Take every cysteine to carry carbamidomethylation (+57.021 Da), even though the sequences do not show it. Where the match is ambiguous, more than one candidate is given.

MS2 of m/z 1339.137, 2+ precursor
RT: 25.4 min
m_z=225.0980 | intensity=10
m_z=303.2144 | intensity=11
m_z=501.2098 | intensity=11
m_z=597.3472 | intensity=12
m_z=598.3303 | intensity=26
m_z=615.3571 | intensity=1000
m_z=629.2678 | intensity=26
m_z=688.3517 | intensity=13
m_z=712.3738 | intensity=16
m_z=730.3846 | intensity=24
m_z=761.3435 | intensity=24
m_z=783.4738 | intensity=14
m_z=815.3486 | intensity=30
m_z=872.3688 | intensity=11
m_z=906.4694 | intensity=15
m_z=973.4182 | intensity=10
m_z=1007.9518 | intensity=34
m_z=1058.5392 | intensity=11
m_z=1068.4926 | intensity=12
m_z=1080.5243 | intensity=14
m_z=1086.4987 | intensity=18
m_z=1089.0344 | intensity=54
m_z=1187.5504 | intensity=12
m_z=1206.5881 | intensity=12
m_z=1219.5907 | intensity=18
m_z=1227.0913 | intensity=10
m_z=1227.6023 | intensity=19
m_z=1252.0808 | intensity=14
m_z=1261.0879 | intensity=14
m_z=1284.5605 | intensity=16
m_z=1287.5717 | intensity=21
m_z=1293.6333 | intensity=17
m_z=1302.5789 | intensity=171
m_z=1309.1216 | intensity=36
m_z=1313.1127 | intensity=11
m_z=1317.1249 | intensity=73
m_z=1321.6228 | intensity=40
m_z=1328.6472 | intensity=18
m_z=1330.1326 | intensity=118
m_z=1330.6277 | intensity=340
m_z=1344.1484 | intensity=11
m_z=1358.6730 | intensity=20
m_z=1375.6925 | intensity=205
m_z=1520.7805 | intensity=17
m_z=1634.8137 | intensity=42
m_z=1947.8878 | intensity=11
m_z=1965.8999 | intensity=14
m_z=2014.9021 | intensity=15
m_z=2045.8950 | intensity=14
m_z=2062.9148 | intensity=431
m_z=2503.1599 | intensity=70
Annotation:
615.3571,y_5
2062.9148,b_17
1330.6277,prec-NH3^2
1375.6925,y_11
1302.5789,b_11
1330.1326,prec-H2O^2
2503.1599,b_21
1089.0344,y_18^2
815.3486,b_6
598.3303,y_5-NH3
629.2678,b_5
730.3846,y_6
1358.6730,y_11-NH3
1227.6023,y_20^2 13C
1086.4987,b_9
712.3738,y_6-H2O
1284.5605,b_11-H2O
2045.8950,b_17-NH3
1252.0808,b_21^2
1080.5243,y_18-NH3^2
688.3517,y_11^2
1187.5504,b_10
597.3472,y_5-H2O
1068.4926,b_9-H2O
872.3688,b_7
1947.8878,b_16
501.2098,b_4
303.2144,y_2
973.4182,b_8
225.0980,b_2
1227.0913,y_20^2
Leading candidate: SHFEQWGTLTDCVVMRDPNTKR - very strong
Modifications: only the fixed ones
Chemical formula: C114H177N35O36S2
Monoisotopic mass: 2676.2537 Da
Matched intensity: 86%
Neutral mass: 2676.259 Da
Order not shown by the fragments: S1-H2, F3-E4, C12-R16, P18-T20

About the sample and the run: Biological source: Homo sapiens. The sample: strain: HEK293T; material: cells; treatment: control immunoprecipitation. Digested with trypsin. Fragmentation was done with HCD.